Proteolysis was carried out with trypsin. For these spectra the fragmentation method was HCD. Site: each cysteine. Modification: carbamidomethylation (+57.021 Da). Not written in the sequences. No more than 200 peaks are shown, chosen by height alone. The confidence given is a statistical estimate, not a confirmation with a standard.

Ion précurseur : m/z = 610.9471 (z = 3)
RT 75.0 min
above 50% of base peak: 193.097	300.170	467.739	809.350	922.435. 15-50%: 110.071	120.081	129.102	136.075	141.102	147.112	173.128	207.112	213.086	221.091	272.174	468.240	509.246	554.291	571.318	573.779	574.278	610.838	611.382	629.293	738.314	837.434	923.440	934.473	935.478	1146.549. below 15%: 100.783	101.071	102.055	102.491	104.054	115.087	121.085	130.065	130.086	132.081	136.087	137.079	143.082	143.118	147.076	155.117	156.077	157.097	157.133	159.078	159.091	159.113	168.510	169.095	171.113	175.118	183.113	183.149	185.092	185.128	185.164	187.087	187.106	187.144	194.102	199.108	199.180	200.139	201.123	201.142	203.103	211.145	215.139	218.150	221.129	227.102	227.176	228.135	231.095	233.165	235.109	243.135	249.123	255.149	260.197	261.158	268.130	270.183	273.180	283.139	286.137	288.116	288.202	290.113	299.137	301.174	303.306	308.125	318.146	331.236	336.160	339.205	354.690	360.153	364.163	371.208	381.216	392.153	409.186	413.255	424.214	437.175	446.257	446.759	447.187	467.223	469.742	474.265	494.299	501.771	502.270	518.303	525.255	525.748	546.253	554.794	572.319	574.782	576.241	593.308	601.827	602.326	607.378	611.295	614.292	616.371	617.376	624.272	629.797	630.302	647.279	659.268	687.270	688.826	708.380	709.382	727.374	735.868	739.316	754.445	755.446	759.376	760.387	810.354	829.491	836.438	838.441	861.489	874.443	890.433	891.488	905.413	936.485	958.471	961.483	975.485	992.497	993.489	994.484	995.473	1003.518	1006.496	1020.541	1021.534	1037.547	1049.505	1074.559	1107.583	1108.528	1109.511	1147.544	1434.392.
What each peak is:
175.12: y1
288.20: y2
474.27: y4
571.32: y5
708.38: y6
354.69: y6^2
934.47: y8
467.74: y8^2
1049.51: y9
525.26: y9^2
1146.55: y10
573.78: y10^2
688.83: y12^2
221.09: b2
308.13: b3
554.29: y5-17
629.29: y11-18^2
290.11: b3-18
437.18: b4-18
193.10: a2
364.16: PEH internal
576.24: PDPEH internal
647.28: PEHPGE internal
102.06: Imm-E
110.07: Imm-H
120.08: Imm-F
136.08: Imm-Y
121.09: Imm-F M+1
137.08: Imm-Y M+1
194.10: a2 M+1
468.24: y8^2 M+1
572.32: y5 M+1
574.28: y10^2 M+1
574.78: y10^2 M+2
629.80: y11-18^2 M+1
630.30: y11-18^2 M+2
709.38: y6 M+1
935.48: y8 M+1
936.49: y8 M+2
1147.54: y10 M+1
Peptide call: GYSFTEPDPEHPGELR
Probability correct: 99%
Other candidates: none
PTMs: none
Backbone bonds with an ion: 11 of 15
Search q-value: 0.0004
Observed mass: 1829.819 Da
Peptide ends: one end was not made by the enzyme